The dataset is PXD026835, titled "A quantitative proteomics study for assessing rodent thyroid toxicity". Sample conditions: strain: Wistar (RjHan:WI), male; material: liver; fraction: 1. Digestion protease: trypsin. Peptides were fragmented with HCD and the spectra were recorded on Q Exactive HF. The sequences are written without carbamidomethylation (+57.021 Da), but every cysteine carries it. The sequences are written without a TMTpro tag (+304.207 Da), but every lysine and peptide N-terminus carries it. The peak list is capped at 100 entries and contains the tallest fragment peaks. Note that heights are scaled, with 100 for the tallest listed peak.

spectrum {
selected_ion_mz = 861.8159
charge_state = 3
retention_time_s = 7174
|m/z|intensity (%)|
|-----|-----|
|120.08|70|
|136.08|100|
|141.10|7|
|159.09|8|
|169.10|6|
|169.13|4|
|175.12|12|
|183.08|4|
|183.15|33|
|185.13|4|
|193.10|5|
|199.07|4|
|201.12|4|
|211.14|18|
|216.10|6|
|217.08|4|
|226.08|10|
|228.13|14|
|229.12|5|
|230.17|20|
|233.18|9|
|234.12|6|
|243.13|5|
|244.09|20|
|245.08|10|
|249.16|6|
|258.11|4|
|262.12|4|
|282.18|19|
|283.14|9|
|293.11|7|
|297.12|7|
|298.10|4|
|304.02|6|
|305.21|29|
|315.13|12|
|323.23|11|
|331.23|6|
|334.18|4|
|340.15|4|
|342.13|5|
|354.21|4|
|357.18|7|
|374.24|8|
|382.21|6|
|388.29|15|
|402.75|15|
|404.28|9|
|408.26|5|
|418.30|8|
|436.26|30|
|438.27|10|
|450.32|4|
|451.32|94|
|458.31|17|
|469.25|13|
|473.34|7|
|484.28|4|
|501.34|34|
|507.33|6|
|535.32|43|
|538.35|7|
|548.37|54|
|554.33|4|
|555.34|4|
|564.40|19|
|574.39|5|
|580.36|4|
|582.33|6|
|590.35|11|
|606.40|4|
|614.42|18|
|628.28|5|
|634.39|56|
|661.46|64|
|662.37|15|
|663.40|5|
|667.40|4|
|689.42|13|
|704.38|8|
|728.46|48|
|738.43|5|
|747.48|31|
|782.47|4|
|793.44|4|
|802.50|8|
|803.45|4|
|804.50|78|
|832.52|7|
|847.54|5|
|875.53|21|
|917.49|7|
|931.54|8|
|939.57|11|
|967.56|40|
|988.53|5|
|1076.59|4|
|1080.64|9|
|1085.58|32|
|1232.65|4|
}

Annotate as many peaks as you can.
451.32 -> y1; 564.40 -> y2; 661.46 -> y3; 331.23 -> y3²⁺; 832.52 -> y5; 1076.59 -> y7; 436.26 -> b1; 535.32 -> b2; 634.39 -> b3; 747.48 -> b4; 804.50 -> b5; 967.56 -> b6; 1080.64 -> b7; 408.26 -> a1; 507.33 -> a2; 606.40 -> a3; 939.57 -> a6; 297.12 -> int. NEA-H2O; 315.13 -> int. NEA; 334.18 -> int. LGY; 357.18 -> int. INE; 382.21 -> int. GNPL; 136.08 -> Imm-Y; 305.21 -> intact tag

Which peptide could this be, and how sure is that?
{"MVVLGYINEAIDEGNPLK": 0.99}

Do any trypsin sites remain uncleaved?
None were missed.

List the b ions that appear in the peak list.
b1, b2, b3, b4, b5, b6 and b7.